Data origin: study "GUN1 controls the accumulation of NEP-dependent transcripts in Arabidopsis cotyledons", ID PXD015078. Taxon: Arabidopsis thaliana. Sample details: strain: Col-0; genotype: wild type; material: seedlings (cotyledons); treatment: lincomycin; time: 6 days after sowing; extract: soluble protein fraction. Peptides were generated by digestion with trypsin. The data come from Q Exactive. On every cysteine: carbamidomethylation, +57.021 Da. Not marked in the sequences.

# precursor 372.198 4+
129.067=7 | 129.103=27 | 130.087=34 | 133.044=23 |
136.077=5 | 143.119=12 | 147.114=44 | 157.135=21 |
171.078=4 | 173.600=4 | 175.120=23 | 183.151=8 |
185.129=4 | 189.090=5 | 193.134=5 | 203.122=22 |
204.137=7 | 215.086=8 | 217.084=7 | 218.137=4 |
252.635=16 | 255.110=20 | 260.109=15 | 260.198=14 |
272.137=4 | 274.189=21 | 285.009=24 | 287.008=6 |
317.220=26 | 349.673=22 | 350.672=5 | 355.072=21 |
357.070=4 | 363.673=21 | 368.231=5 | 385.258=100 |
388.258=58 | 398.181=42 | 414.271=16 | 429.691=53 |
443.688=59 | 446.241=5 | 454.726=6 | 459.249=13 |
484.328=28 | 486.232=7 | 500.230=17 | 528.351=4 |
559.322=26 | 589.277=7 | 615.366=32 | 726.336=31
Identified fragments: [(147.114, "y1+"), (260.198, "y2+"), (317.220, "y3+"), (388.258, "y4+"), (272.137, "b2+"), (589.277, "b5+"), (726.336, "b6+"), (363.673, "b6++"), (443.688, "b7++"), (500.230, "b8++"), (129.103, "y1-H2O+"), (130.087, "y1-NH3+"), (255.110, "b2-NH3+"), (133.044, "immonium C(cam)"), (136.077, "immonium Y")]
Putative peptide: DRPYGHCLVAGLK - firm
Modifications: only the fixed ones
Theoretical neutral mass: 1484.7558 Da
Share of listed intensity explained: 39%
Backbone bonds with an ion: 9 of 12
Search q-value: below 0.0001